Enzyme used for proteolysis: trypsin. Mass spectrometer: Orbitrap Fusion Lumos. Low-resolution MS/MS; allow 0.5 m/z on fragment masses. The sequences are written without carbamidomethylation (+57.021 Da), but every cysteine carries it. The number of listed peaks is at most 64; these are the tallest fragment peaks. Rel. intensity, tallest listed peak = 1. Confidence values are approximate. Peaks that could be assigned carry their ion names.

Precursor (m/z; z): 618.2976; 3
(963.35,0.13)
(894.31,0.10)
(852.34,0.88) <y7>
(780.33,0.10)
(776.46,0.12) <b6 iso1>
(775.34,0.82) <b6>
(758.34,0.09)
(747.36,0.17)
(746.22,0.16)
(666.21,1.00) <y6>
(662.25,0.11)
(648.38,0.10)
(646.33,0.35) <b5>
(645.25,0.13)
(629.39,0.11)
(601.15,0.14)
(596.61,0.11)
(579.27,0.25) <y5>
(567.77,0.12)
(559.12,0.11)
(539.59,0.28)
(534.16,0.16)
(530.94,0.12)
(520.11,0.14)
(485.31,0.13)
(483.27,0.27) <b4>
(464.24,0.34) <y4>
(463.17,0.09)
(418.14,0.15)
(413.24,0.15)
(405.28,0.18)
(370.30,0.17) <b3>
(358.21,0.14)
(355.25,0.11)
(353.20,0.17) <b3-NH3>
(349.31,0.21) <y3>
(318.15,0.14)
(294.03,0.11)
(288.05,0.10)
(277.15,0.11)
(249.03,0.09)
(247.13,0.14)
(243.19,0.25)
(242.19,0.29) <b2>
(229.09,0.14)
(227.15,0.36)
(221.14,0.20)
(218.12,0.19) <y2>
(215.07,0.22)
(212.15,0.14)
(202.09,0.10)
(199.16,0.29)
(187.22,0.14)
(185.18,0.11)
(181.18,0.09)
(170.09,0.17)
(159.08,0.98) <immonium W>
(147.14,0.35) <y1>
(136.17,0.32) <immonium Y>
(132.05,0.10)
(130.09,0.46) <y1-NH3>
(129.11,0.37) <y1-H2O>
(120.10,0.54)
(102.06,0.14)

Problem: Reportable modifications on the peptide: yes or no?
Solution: Modifications to report: none.

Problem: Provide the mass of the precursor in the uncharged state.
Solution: Take the m/z, subtract 1.00728, multiply what remains by 3, and you get 1851.871 Da.

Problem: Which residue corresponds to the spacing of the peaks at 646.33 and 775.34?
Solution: Subtraction gives 129.01, which matches the residue mass of glutamate (E) (129.04).

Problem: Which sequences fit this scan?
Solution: KLQLYEPEWSDDMAK
Posterior probability: 99%
Alternative assignments: none

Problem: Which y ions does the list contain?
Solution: y1, y2, y3, y4, y5, y6 and y7.

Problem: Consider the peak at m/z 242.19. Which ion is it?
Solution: m/z 242.19 = b2; the first 2 residues (KL), charge 1+.

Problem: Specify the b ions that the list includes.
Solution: b2, b3, b4, b5 and b6.

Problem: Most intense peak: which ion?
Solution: m/z 666.21 is y6: the last 6 residues (SDDMAK), charge 1+.